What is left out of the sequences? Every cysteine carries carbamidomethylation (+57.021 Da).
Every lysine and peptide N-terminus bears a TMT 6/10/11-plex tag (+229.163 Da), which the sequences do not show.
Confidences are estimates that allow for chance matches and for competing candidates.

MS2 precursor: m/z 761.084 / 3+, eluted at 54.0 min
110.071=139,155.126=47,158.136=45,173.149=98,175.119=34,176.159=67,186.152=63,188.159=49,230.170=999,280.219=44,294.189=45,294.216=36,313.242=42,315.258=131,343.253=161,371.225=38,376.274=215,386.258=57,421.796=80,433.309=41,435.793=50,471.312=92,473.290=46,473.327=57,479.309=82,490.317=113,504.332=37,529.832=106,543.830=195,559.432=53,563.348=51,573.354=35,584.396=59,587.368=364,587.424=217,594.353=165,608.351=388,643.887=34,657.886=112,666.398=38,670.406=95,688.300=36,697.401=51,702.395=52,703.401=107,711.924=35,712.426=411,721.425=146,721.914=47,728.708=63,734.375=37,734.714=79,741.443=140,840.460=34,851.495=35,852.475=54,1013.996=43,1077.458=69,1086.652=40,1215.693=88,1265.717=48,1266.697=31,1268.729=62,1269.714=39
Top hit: KPSVSEEVQAT[Phospho]PNK (0.99)
Elemental formula: C88[13C]12H169N21[15N]3O33P; Monoisotopic mass: 2280.2335 Da; Share of listed intensity explained: 52%; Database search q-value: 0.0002; Organism: Homo sapiens; Precursor neutral mass: 2280.230 Da
Matched peaks:
* 376.274 = y1
* 490.317 = y2
* 587.368 = y3
* 294.189 = y3 2+
* 587.424 = b1
* 294.216 = b1 2+
* 386.258 = b3 2+
* 435.793 = b4 2+
* 479.309 = b5 2+
* 1086.652 = b6
* 543.830 = b6 2+
* 1215.693 = b7
* 608.351 = b7 2+
* 657.886 = b8 2+
* 721.914 = b9 2+
* 473.290 = y2-NH3
* 670.406 = y4-H3PO4
* 741.443 = y5-H3PO4
* 371.225 = y5-H3PO4 2+
* 559.432 = a1
* 230.170 = cleaved tag

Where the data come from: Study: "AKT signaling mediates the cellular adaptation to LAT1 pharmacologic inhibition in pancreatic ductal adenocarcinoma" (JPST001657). The sample was taken from Homo sapiens. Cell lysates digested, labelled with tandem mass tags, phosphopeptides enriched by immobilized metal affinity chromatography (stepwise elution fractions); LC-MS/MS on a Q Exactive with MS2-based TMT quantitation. Enzymatic digestion was performed using trypsin. Instrument = Q Exactive.